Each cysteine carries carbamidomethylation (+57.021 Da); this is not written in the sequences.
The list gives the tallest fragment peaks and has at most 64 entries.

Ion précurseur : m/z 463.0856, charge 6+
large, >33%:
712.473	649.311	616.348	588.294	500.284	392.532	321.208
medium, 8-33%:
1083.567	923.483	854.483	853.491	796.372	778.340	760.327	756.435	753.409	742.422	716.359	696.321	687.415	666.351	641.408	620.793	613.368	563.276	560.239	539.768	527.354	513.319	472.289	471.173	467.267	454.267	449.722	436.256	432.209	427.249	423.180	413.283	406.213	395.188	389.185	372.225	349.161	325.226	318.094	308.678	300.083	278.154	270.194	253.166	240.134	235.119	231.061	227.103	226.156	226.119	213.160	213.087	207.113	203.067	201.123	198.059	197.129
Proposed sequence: DDSVKPKPEEDVKPVKEPDIRPQK
Reliability: 90%
Molecular formula: C121H201N33O41; Bond coverage: 9 of 23; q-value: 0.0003; Protein: BRO1 domain-containing protein BROX (Brox, Q8K2Q7); Taxon: Mus musculus; Order not fixed by the main ion series: V4-E10, V12-K13, P14-E17, I20-R21, P22-K24
Peaks accounted for:
y3 372.225
y5 641.408
y5^2 321.208
y6 756.435
y7 853.491
y7^2 427.249
y11^3 436.256
b2 231.061
b3 318.094
b10^2 563.276
b11^2 620.793
b3-H2O 300.083
a2 203.067
internal-VKP 325.226
internal-PVKE 454.267
internal-PEED 471.173
internal-PVKEPD 666.351
internal-PKPEED 696.321

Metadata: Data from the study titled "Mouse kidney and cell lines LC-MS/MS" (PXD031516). This sample is of Mus musculus origin. Recorded for this sample: genotype: wild type. The digesting enzyme was trypsin. Precursors were fragmented using HCD.